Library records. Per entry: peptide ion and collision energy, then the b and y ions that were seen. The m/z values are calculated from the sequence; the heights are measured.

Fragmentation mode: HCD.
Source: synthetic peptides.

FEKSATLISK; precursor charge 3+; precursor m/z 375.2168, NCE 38
[147.113, 450] [y(1)]
[234.145, 999] [y(2)]
[277.118, 71] [b(2)]
[347.229, 277] [y(3)]
[405.213, 43] [b(3)]
[460.313, 116] [y(4)]
[489.269, 42] [b(9)++]
[492.245, 236] [b(4)]
[561.361, 23] [y(5)]
[664.330, 39] [b(6)]
[719.430, 36] [y(7)]

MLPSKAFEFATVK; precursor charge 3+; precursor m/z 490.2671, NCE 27
[147.113, 56] [y(1)]
[245.132, 148] [b(2)]
[246.181, 20] [y(2)]
[347.229, 17] [y(3)]
[418.266, 21] [y(4)]
[452.733, 19] [b(8)++]
[520.792, 83] [y(9)++]
[564.308, 91] [y(10)++]
[565.334, 28] [y(5)]
[612.835, 999] [y(11)++]
[669.377, 71] [y(12)++]
[694.377, 31] [y(6)]
[841.445, 69] [y(7)]
[912.483, 107] [y(8)]
[1040.578, 24] [y(9)]
[1127.609, 28] [y(10)]

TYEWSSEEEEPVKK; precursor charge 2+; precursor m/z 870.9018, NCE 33
[147.113, 120] [y(1)]
[265.118, 999] [b(2)]
[275.208, 260] [y(2)]
[374.276, 28] [y(3)]
[394.161, 586] [b(3)]
[471.329, 809] [y(4)]
[494.253, 10] [y(8)++]
[537.769, 29] [y(9)++]
[580.240, 82] [b(4)]
[581.285, 34] [y(10)++]
[600.372, 132] [y(5)]
[667.272, 59] [b(5)]
[674.325, 91] [y(11)++]
[729.414, 135] [y(6)]
[738.846, 103] [y(12)++]
[820.378, 26] [y(13)++]
[858.457, 158] [y(7)]
[883.347, 14] [b(7)]
[987.499, 139] [y(8)]
[1012.389, 10] [b(8)]
[1074.531, 375] [y(9)]
[1161.563, 748] [y(10)]
[1270.475, 10] [b(10)]
[1347.643, 405] [y(11)]
[1476.685, 204] [y(12)]

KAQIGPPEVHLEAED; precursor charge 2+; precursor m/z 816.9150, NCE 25
[200.139, 43] [b(2)]
[263.087, 27] [y(2)]
[328.198, 113] [b(3)]
[334.124, 40] [y(3)]
[441.282, 260] [b(4)]
[463.167, 58] [y(4)]
[498.303, 214] [b(5)]
[529.293, 256] [b(10)++]
[576.251, 84] [y(5)]
[585.835, 272] [b(11)++]
[595.356, 23] [b(6)]
[596.778, 10] [y(11)++]
[650.356, 789] [b(12)++]
[653.320, 8] [y(12)++]
[685.875, 683] [b(13)++]
[692.409, 8] [b(7)]
[713.310, 151] [y(6)]
[717.349, 37] [y(13)++]
[750.396, 999] [b(14)++]
[752.868, 34] [y(14)++]
[812.378, 104] [y(7)]
[821.452, 114] [b(8)]
[920.520, 153] [b(9)]
[941.421, 8] [y(8)]
[1038.474, 32] [y(9)]
[1057.579, 123] [b(10)]
[1135.527, 224] [y(10)]
[1170.663, 84] [b(11)]
[1192.548, 268] [y(11)]
[1299.706, 10] [b(12)]
[1305.632, 79] [y(12)]
[1433.691, 8] [y(13)]
[1504.728, 18] [y(14)]

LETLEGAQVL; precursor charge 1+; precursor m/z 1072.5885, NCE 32
[132.102, 114] [y(1)]
[231.170, 43] [y(2)]
[243.134, 638] [b(2)]
[344.182, 999] [b(3)]
[359.229, 89] [y(3)]
[457.266, 206] [b(4)]
[586.308, 223] [b(5)]
[616.330, 65] [y(6)]
[643.330, 150] [b(6)]
[714.367, 378] [b(7)]
[842.425, 270] [b(8)]
[941.494, 121] [b(9)]

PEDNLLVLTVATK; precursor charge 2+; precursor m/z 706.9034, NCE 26
[147.113, 68] [y(1)]
[227.103, 439] [b(2)]
[248.160, 162] [y(2)]
[319.198, 196] [y(3)]
[342.130, 247] [b(3)]
[418.266, 118] [y(4)]
[456.173, 212] [b(4)]
[519.314, 289] [y(5)]
[569.257, 481] [b(5)]
[632.398, 542] [y(6)]
[658.377, 11] [y(12)++]
[682.341, 279] [b(6)]
[731.466, 741] [y(7)]
[781.409, 175] [b(7)]
[844.550, 999] [y(8)]
[894.493, 95] [b(8)]
[957.634, 174] [y(9)]
[995.541, 53] [b(9)]
[1071.677, 157] [y(10)]
[1165.646, 32] [b(11)]
[1186.704, 522] [y(11)]
[1315.747, 143] [y(12)]

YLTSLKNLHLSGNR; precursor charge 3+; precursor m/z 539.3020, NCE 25
[175.119, 9] [y(1)]
[273.653, 3] [y(5)++]
[277.155, 180] [b(2)]
[289.162, 1] [y(2)]
[342.183, 31] [y(6)++]
[346.183, 18] [y(3)]
[378.202, 36] [b(3)]
[398.725, 7] [y(7)++]
[433.215, 134] [y(4)]
[455.746, 20] [y(8)++]
[465.234, 4] [b(4)]
[467.274, 2] [b(8)++]
[519.794, 91] [y(9)++]
[535.803, 117] [b(9)++]
[546.299, 170] [y(5)]
[576.336, 70] [y(10)++]
[592.345, 38] [b(10)++]
[619.852, 201] [y(11)++]
[635.861, 10] [b(11)++]
[670.376, 999] [y(12)++]
[683.358, 33] [y(6)]
[706.413, 3] [b(6)]
[721.394, 5] [b(13)++]
[726.918, 78] [y(13)++]
[796.442, 10] [y(7)]
[820.456, 7] [b(7)]
[910.485, 28] [y(8)]
[933.540, 18] [b(8)]
[1038.580, 4] [y(9)]
[1070.599, 3] [b(9)]
[1151.664, 1] [y(10)]

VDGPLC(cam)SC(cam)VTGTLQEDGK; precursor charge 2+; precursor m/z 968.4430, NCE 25
[204.134, 214] [y(2)]
[319.161, 338] [y(3)]
[448.204, 254] [y(4)]
[482.261, 96] [b(5)]
[576.262, 193] [y(5)]
[642.292, 82] [b(6)]
[689.346, 93] [y(6)]
[832.885, 398] [y(15)++]
[847.416, 472] [y(8)]
[861.395, 999] [y(16)++]
[918.909, 89] [y(17)++]
[948.463, 689] [y(9)]
[988.423, 107] [b(9)]
[1047.532, 244] [y(10)]
[1207.562, 277] [y(11)]
[1294.594, 709] [y(12)]
[1454.625, 474] [y(13)]

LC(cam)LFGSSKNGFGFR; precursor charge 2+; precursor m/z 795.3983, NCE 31
[175.119, 109] [y(1)]
[274.122, 999] [b(2)]
[322.187, 11] [y(2)]
[379.209, 67] [y(3)]
[387.206, 420] [b(3)]
[526.277, 15] [y(4)]
[528.765, 113] [y(10)++]
[534.274, 22] [b(4)]
[583.299, 122] [y(5)]
[591.296, 13] [b(5)]
[602.299, 350] [y(11)++]
[658.841, 402] [y(12)++]
[697.342, 196] [y(6)]
[738.856, 437] [y(13)++]
[825.437, 136] [y(7)]
[912.469, 236] [y(8)]
[999.501, 222] [y(9)]
[1007.498, 15] [b(9)]
[1056.522, 906] [y(10)]
[1203.591, 689] [y(11)]
[1316.675, 401] [y(12)]

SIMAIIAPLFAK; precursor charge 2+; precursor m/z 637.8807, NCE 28
[147.113, 232] [y(1)]
[201.123, 999] [b(2)]
[218.150, 49] [y(2)]
[332.164, 270] [b(3)]
[365.218, 52] [y(3)]
[403.201, 389] [b(4)]
[516.285, 122] [b(5)]
[575.355, 530] [y(5)]
[629.369, 42] [b(6)]
[646.392, 497] [y(6)]
[759.476, 794] [y(7)]
[872.560, 511] [y(8)]
[943.598, 405] [y(9)]
[1074.638, 316] [y(10)]

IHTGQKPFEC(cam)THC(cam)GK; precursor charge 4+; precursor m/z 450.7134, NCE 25
[204.134, 24] [y(2)]
[251.150, 435] [b(2)]
[352.198, 48] [b(3)]
[364.165, 84] [y(3)]
[379.160, 387] [y(9)+++]
[381.655, 19] [y(6)++]
[409.219, 15] [b(4)]
[421.858, 20] [y(10)+++]
[483.552, 103] [y(12)+++]
[501.224, 96] [y(4)]
[517.234, 999] [y(13)+++]
[519.710, 159] [y(8)++]
[537.278, 117] [b(5)]
[551.914, 48] [b(14)+++]
[562.921, 405] [y(14)+++]
[568.237, 917] [y(9)++]
[602.271, 56] [y(5)]
[632.284, 113] [y(10)++]
[665.373, 25] [b(6)]
[724.824, 74] [y(12)++]
[762.302, 57] [y(6)]
[775.348, 23] [y(13)++]
[891.345, 102] [y(7)]
[1038.413, 21] [y(8)]

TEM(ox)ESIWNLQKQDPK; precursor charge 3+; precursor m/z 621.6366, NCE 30
[147.113, 111] [y(1)]
[231.098, 242] [b(2)]
[244.166, 999] [y(2)]
[359.193, 16] [y(3)]
[378.133, 39] [b(3)]
[485.769, 16] [y(8)++]
[487.251, 19] [y(4)]
[507.176, 14] [b(4)]
[578.809, 68] [y(9)++]
[615.346, 47] [y(5)]
[635.351, 34] [y(10)++]
[678.867, 102] [y(11)++]
[743.388, 154] [y(12)++]
[743.405, 154] [y(6)]
[816.906, 232] [y(13)++]
[856.489, 20] [y(7)]
[881.427, 46] [y(14)++]
[970.532, 49] [y(8)]
[1156.611, 43] [y(9)]

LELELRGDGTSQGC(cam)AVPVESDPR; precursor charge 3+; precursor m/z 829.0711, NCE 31
[175.119, 47] [y(1)]
[243.134, 166] [b(2)]
[272.172, 999] [y(2)]
[356.218, 32] [b(3)]
[400.201, 50] [y(7)++]
[474.231, 26] [y(4)]
[485.254, 21] [y(9)++]
[485.261, 21] [b(4)]
[603.273, 51] [y(5)]
[678.841, 40] [b(13)++]
[702.342, 32] [y(6)]
[754.446, 38] [b(6)]
[758.857, 36] [b(14)++]
[794.375, 18] [b(15)++]
[799.394, 840] [y(7)]
[898.463, 103] [y(8)]
[926.494, 59] [b(8)]
[944.434, 23] [y(18)++]
[969.500, 80] [y(9)]
[1065.498, 22] [y(20)++]
[1084.563, 59] [b(10)]
[1129.531, 25] [y(10)]
[1171.595, 59] [b(11)]
[1186.552, 48] [y(11)]
[1186.561, 48] [y(22)++]
[1299.654, 38] [b(12)]
[1356.675, 38] [b(13)]
[1587.743, 23] [b(15)]
[1686.812, 46] [b(16)]

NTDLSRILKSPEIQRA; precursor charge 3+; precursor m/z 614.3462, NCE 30
[216.098, 388] [b(2)]
[246.156, 29] [y(2)]
[331.125, 99] [b(3)]
[344.175, 69] [b(6)++]
[357.201, 999] [y(6)++]
[374.215, 101] [y(3)]
[400.717, 362] [y(7)++]
[444.209, 18] [b(4)]
[457.259, 19] [b(8)++]
[464.764, 94] [y(8)++]
[487.299, 238] [y(4)]
[521.306, 52] [y(9)++]
[531.241, 5] [b(5)]
[564.822, 498] [b(10)++]
[577.848, 7] [y(10)++]
[613.349, 17] [b(11)++]
[616.341, 207] [y(5)]
[655.899, 32] [y(11)++]
[677.870, 19] [b(12)++]
[687.342, 60] [b(6)]
[699.415, 207] [y(12)++]
[713.394, 839] [y(6)]
[755.957, 247] [y(13)++]
[800.426, 592] [y(7)]
[813.470, 772] [y(14)++]
[863.994, 141] [y(15)++]
[913.510, 201] [b(8)]
[928.521, 119] [y(8)]
[1041.605, 196] [y(9)]
[1128.637, 71] [b(10)]
[1154.689, 8] [y(10)]